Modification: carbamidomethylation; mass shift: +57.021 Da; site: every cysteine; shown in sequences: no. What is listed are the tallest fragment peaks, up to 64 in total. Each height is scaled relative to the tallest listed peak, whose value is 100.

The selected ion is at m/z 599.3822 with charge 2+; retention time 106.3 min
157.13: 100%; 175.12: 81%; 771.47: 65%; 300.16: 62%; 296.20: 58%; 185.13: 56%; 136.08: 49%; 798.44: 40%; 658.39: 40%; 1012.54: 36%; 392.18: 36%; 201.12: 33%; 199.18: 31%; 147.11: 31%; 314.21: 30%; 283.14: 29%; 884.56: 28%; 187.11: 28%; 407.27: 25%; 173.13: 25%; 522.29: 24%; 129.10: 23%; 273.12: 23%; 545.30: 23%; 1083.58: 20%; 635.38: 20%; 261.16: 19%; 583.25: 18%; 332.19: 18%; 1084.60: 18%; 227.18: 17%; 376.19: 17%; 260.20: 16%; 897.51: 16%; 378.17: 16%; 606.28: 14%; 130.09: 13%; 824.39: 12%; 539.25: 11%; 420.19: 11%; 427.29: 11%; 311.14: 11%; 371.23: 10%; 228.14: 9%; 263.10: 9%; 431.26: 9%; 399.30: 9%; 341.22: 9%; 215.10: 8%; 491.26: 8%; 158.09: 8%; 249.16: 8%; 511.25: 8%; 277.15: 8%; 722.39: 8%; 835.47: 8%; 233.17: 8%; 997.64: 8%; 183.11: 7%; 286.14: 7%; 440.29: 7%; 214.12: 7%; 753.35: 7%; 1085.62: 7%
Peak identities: 147.11 is y1 +K; 261.16 is y2 +N; 332.19 is y3 +A; 431.26 is y4 +V; 545.30 is y5 +N; 658.39 is y6 +L; 771.47 is y7 +I; 884.56 is y8 +I; 997.64 is y9 +L; 201.12 is b2 +LS; 314.21 is b3 +L; 427.29 is b4 +I; 129.10 is y1-H2O; 130.09 is y1-NH3; 183.11 is b2-H2O; 296.20 is b3-H2O; 173.13 is a2; 399.30 is a4; 341.22 is int. ILN; 440.29 is int. ILNV
Candidate sequences:
1. LSLIILNVANK - confident, 99%
Formula: C55H100N14O15
Calculated mass: 1196.7493 Da
Precursor mass error: +0.5 ppm
Backbone bonds with an ion: 9 of 10
From protein: HORMA domain-containing protein (A0A8R2AHF2)
Protein positions: 83-93
Species: Bombyx mori
Measured neutral mass: 1196.750 Da
Order taken from the database: L1-S2
Probably co-isolated: LADVYLDFIK, charge 2, m/z 598.83; its peaks: 185.13 is b2; 260.20 is y2; 300.16 is b3; 407.27 is y3; 522.29 is y4; 635.38 is y5; 798.44 is y6; 897.51 is y7; 1012.54 is y8; 1083.58 is y9

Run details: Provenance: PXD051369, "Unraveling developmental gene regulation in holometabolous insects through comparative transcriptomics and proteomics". Organism(s): Bombyx mori. Experimental condition: material: whole animal; time: egg, freshly laid (white); stage: egg. Proteins were cut into peptides with trypsin. Mass spectrometer: Orbitrap Exploris 480. Fragmentation method: HCD.